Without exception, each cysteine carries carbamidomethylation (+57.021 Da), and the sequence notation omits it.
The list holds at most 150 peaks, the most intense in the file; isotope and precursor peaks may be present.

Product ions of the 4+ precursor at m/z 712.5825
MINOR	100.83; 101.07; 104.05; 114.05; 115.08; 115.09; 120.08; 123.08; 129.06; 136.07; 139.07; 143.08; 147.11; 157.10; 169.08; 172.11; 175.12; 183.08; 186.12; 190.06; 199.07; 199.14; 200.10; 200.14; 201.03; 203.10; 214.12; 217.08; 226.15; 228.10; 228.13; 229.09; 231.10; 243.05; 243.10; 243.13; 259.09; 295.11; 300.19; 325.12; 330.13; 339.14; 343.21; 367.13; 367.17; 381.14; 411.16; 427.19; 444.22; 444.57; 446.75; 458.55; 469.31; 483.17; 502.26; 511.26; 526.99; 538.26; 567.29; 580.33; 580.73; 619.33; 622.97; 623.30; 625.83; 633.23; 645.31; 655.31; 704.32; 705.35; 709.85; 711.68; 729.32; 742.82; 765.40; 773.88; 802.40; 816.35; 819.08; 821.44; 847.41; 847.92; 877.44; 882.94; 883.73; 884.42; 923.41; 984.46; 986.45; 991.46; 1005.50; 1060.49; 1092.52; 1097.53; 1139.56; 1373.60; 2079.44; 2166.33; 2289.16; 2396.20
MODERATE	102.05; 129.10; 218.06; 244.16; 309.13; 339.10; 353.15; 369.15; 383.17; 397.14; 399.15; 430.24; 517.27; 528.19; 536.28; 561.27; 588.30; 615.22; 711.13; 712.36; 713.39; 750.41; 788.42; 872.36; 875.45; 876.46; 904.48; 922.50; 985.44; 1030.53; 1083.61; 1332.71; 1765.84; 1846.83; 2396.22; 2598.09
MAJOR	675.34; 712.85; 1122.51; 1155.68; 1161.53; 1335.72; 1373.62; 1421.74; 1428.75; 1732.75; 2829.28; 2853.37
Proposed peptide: QADSETKEIITEEPSEEEADM[Oxidation]PKPK
Conf.: 0.90
Formula: C118H191N29O50S
Theoretical neutral mass: 2846.3015 Da
Error: -0.2 ppm
Cleavages seen: 9 of 24
Organism: Mus musculus
Neutral mass: 2846.301 Da
Peak identities: 147.11 (y1), 244.16 (y2), 469.31 (y4), 802.40 (y7), 1060.49 (y9), 1373.62 (y12), 458.55 (y12^3+), 816.35 (y14^2+), 1732.75 (y15), 200.10 (b2), 129.10 (y1-18), 226.15 (y2-18), 742.82 (y13-18^2+), 183.08 (b2-17), 615.22 (b6-17), 872.36 (b8-17), 984.46 (b9-18), 985.44 (b9-17), 1097.53 (b10-18), 729.32 (b13-17^2+), 101.07 (a1), 172.11 (a2), 102.05 (imm(E)), 104.05 (imm(M))

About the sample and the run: Organisms in this study: Homo sapiens and Mus musculus. Sample details: method: HCD, Orbitrap MS/MS peak list (MaxQuant). Digested with trypsin. Fragments with a clear isotope pattern were recalculated as singly charged ions.